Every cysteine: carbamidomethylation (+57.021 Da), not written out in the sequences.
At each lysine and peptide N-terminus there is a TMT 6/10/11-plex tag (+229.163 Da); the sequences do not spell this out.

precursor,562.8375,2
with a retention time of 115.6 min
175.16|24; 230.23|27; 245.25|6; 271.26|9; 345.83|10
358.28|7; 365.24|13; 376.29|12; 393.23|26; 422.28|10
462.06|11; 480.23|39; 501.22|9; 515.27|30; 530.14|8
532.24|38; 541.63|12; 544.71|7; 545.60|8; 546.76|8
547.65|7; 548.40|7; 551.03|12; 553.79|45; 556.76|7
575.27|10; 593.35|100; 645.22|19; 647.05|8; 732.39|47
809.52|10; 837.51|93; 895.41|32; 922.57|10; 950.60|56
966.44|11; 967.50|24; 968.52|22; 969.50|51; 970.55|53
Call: YSIPFLR, high, 99%
Mods: only the fixed ones
Molecular formula: C52[13C]4H86N11[15N]O12
Error: +1.0 ppm
Share of listed intensity explained: 59%
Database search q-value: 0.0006
Observed mass: 1123.660 Da
Order not fixed by the main ion series: P4-F5
Marked peaks:
175.16 → y1
271.26 → y2-NH3
365.24 → a1
393.23 → b1
480.23 → b2
515.27 → y4-NH3
532.24 → y4
553.79 → prec-H2O++
575.27 → b3-H2O
593.35 → b3
732.39 → y6
809.52 → a5
837.51 → b5
922.57 → a6
950.60 → b6

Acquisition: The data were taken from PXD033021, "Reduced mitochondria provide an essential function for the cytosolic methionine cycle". The sample derives from Paratrimastix pyriformis. Sample details: material: cells; tmt channels: differential centrifugation subcellular fractions (LOPIT). Protein cleavage by trypsin. Recorded with CID fragmentation (instrument: Orbitrap Fusion). Expect fragment mass errors of up to 0.5 m/z.